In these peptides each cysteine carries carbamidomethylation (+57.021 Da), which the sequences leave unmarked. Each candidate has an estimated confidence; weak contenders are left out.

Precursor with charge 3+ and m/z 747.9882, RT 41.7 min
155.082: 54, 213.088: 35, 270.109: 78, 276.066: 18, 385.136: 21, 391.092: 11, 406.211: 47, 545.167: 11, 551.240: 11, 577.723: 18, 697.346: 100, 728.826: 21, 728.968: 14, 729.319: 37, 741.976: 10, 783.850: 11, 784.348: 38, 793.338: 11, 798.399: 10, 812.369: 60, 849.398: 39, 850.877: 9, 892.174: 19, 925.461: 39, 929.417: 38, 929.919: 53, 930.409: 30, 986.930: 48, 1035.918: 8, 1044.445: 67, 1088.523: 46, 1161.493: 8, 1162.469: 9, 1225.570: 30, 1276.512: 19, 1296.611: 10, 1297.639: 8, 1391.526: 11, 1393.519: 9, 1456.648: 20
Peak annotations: 406.21 (y(3)), 697.35 (y(6)), 812.37 (y(7)), 925.46 (y(8)), 1088.52 (y(9)), 1225.57 (y(10)), 1296.61 (y(11)), 1456.65 (y(12)), 728.83 (y(12)^2), 849.40 (y(14)^2), 929.42 (y(15)^2), 986.93 (y(16)^2), 1044.45 (y(17)^2), 155.08 (b(2)), 270.11 (b(3)), 385.14 (b(4)), 545.17 (b(5)), 577.72 (b(10)^2), 783.85 (y(13)-H2O^2), 784.35 (y(13)-NH3^2), 1035.92 (y(17)-NH3^2), 741.98 (precursor-H2O^3), 213.09 (internal PD), 276.07 (internal N(+0.98)C), 391.09 (internal DN(+0.98)C), 929.92 (y(15)^2 iso1)
Candidate peptides:
1. GPDN(+0.98)CIQCAHYIDGPHCVK (very high)
Modified residues: deamidation on N4
Chemical formula: C93H140N28O31S3
Calculated mass: 2240.9401 Da
Precursor mass error: +1.2 ppm
Matched intensity: 82%
Backbone bonds with an ion: 12 of 18
From protein: Epidermal growth factor receptor (EGFR, P00533)
Position in protein: 575-593
Residues the ladder does not order: G1-P2, I6-Q7, G14-H16, C17-K19

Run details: The sample under study is from Homo sapiens. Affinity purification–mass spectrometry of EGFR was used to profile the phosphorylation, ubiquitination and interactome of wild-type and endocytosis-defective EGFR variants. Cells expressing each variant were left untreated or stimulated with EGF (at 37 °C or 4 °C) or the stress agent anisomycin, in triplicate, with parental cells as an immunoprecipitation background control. Sample conditions: material: cells; genotype: EGFR T1041A; treatment: EGF; extract: EGFR immunoprecipitate; method: AP-MS, Q Exactive. The peptides result from digestion with trypsin. For these spectra the fragmentation method was HCD.